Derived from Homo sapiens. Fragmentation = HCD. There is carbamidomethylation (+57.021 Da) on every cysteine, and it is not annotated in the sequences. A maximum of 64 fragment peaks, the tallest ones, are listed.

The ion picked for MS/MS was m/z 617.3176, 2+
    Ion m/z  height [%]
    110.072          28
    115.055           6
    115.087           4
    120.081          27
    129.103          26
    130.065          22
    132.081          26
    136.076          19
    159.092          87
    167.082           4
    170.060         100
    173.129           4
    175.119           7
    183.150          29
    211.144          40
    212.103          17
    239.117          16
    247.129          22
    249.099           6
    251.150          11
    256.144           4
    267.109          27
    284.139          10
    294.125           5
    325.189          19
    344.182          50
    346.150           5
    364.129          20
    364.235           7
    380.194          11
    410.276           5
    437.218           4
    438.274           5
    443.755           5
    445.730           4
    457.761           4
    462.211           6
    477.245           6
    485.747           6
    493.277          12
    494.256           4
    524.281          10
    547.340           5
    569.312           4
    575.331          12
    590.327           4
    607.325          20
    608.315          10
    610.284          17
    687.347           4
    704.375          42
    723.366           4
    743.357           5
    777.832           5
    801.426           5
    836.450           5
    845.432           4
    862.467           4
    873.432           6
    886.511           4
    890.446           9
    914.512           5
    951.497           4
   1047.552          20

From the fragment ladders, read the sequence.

In neutral form, the 2+ precursor at m/z 617.3176 has a mass of 1232.621 Da.

y ions: C-terminus first, starting mass water plus a proton (19.018):
y2 247.129: +228.111 = possibly D + L/I, or E + V, or M + P
y3 344.182: +97.053 = P
y5 610.284: +266.102 = possibly E + H
y6 723.366: +113.082 = L/I
y7 836.450: +113.084 = L/I
y9 1047.552: +211.102 = possibly N + P
Final y -> MH+: 186.08 = W

b fragments, read from the N-terminus, starting with one proton (1.007):
b2 284.139: +283.132 = possibly P + W
b ion 890.446: +606.307 = residues not identified by this step
From the last b ion to the whole peptide (MH+, less water): 325.17 = residues not identified by this step

From b 284.139, y 1047.552 and the neutral mass: 97.06 = P
From b 284.139, y 836.450 and the neutral mass: 114.05 = N

The steps fix WPNLL<gap 266.102>P<gap 228.111>, where a mass stands for residues that they leave open. L stands for leucine or isoleucine, which have the same mass.

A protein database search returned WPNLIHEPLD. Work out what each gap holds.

266.102 Da is HE, whose residues add up to 266.102.
228.111 Da is LD, whose residues add up to 228.111.
The peptide's calculated mass is 1232.619 Da.

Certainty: 0.99
Ion assignments:
mz,ion
110.072,imm. H
159.092,imm. W
247.129,y2
256.144,a2
284.139,b2
325.189,internal PNL
344.182,y3
364.235,internal LIH
380.194,internal IHE
437.218,b7-NH3++
438.274,internal PNLI
445.730,b7++
477.245,internal IHEP
485.747,b8-NH3++
493.277,internal LIHE
494.256,b8++
524.281,y9++
575.331,internal PNLIH
607.325,b5-NH3
608.315,prec-H2O++
610.284,y5
704.375,internal PNLIHE
723.366,y6
836.450,y7
873.432,b7-NH3
890.446,b7
1047.552,y9